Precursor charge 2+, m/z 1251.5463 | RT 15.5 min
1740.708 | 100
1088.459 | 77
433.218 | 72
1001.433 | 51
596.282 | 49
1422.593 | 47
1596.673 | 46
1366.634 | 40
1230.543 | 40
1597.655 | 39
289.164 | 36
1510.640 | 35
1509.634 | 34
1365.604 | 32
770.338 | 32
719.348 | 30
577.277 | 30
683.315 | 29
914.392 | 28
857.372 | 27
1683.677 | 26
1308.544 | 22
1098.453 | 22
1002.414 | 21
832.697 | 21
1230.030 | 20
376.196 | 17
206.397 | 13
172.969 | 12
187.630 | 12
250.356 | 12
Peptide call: no confident match

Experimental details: Species listed for the study: Influenza B virus and Influenza B virus (B/Yamanashi/61/2008). Experimental condition: strain: B/Yamanashi/61/2008; extract: in-gel tryptic digest. Proteins were proteolysed with trypsin. The instrument used was Q Exactive.